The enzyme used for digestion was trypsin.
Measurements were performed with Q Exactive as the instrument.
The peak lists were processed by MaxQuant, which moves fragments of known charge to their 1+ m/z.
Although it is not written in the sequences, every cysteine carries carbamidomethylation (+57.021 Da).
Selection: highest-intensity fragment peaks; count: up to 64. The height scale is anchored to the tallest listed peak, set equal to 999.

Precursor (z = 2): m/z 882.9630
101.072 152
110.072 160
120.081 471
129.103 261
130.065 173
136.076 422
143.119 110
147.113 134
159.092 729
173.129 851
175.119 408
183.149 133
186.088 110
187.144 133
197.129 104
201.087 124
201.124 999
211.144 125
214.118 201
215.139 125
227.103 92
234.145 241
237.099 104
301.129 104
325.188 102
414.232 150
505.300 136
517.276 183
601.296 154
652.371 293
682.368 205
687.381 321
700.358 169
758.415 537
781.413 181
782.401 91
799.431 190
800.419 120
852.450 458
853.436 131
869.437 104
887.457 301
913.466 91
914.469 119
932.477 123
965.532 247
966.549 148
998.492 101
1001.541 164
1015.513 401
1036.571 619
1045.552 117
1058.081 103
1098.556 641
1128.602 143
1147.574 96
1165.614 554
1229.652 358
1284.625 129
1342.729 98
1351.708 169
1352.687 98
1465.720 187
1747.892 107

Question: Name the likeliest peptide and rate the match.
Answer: TVVNWEALAEFGTISK
Match confidence: high, 99%

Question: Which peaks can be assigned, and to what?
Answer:
  120.081 imm. F
  129.103 y1-H2O
  147.113 y1
  159.092 imm. W
  173.129 a2
  187.144 internal-TI-CO
  197.129 internal-TI-H2O
  201.087 internal-EA
  201.124 b2
  214.118 internal-VN
  215.139 internal-TI
  234.145 y2
  301.129 internal-NW
  414.232 b4
  505.300 y5
  652.371 y6
  781.413 y7
  852.450 y8
  965.532 y9
  1036.571 y10
  1165.614 y11

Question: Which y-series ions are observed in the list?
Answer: y1, y2, y5, y6, y7, y8, y9, y10 and y11.

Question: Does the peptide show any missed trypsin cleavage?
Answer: Zero.

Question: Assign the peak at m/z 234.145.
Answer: Ion y2 is the peak at m/z 234.145: the last 2 residues (SK), charge 1+.